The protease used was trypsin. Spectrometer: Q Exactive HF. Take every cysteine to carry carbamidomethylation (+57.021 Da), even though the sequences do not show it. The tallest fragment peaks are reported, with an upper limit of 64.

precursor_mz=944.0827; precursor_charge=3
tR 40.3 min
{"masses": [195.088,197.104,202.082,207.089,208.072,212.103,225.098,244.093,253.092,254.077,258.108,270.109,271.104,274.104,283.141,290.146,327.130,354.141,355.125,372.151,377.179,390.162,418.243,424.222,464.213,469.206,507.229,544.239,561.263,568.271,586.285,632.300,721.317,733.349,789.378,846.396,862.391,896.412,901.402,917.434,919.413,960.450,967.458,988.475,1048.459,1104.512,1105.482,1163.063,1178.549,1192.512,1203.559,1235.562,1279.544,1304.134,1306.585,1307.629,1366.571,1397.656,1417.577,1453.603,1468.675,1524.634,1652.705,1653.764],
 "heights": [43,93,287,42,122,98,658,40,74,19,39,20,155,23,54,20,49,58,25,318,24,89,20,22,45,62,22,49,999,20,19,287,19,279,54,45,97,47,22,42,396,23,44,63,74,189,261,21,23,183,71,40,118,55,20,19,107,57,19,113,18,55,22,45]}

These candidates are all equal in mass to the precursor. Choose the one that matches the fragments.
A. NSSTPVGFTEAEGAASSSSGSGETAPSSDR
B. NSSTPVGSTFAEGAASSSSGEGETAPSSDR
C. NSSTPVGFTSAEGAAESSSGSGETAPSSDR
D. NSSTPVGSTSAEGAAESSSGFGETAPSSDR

Candidate B. The b and y ions that match come to 11 for A, 22 for B, 17 for C and 11 for D.

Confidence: very high, 99%
Peak annotations:
m/z 290.146: y2
m/z 377.179: y3
m/z 464.213: y4
m/z 561.263: y5
m/z 632.300: y6
m/z 733.349: y7
m/z 862.391: y8
m/z 919.413: y9
m/z 1048.459: y10
m/z 1105.482: y11
m/z 1192.512: y12
m/z 1279.544: y13
m/z 1366.571: y14
m/z 1453.603: y15
m/z 1524.634: y16
m/z 1652.705: y18
m/z 202.082: b2
m/z 390.162: b4
m/z 586.285: b6
m/z 1178.549: b12
m/z 1235.562: b13
m/z 1306.585: b14
m/z 544.239: y5-NH3
m/z 901.402: y9-H2O
m/z 271.104: b3-H2O
m/z 372.151: b4-H2O
m/z 469.206: b5-H2O
m/z 568.271: b6-H2O
m/z 960.450: b10-H2O
m/z 244.093: int GEG
m/z 258.108: int AEG
m/z 274.104: int SGE
Likely co-fragmented peptide: SHPNAGETVTLAANAGHVHAFDSESGVR, charge 3, m/z 944.45; its peaks: b2 225.098, y4 418.243, b5 507.229, y8 896.412, y10 1104.512, y13 1397.656